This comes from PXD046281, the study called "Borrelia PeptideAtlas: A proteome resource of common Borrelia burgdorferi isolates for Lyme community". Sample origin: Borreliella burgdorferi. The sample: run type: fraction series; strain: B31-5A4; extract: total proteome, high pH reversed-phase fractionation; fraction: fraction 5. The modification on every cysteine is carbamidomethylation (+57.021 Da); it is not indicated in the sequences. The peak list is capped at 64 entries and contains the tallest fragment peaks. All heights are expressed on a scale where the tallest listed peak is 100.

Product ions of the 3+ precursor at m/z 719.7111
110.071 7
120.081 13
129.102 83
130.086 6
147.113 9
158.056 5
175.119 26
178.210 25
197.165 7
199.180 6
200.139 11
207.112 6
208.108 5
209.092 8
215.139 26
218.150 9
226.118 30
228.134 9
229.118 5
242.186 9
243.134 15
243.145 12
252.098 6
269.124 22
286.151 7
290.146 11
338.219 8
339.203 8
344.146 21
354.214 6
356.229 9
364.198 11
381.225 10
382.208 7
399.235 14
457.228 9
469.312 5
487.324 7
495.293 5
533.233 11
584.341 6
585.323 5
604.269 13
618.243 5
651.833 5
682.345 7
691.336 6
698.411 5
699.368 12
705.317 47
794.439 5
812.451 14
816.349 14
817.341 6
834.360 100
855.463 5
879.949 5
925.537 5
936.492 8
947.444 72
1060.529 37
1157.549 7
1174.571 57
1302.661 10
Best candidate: (+42.01)-N(+0.98)KLLDDLKNLIETANEDR, 60%; or (+42.01)-NKLLDDLKNLIETANEDR as its M+1 isotope, 25%
Deamidation and a 13C precursor both add about 1 Da.
Neutral mass: 2156.111 Da
Fragment assignments for the leading candidate: 175.119 [y_1], 200.139 [int NL-CO], 215.139 [int IE-CO], 228.134 [int NL], 229.118 [int LD], 242.186 [int KL], 243.134 [int IE], 243.145 [int KN], 290.146 [y_2], 344.146 [int LDD], 356.229 [int LKN], 457.228 [int LLDD], 469.312 [int LKNL], 533.233 [y_4], 604.269 [y_5], 651.833 [y_11^2+], 699.368 [y_12-H2O^2+], 705.317 [y_6], 816.349 [y_7-H2O], 817.341 [y_7-NH3], 834.360 [y_7], 879.949 [y_15^2+], 936.492 [y_16^2+], 947.444 [y_8], 1060.529 [y_9], 1157.549 [y_10-NH3], 1174.571 [y_10], 1302.661 [y_11]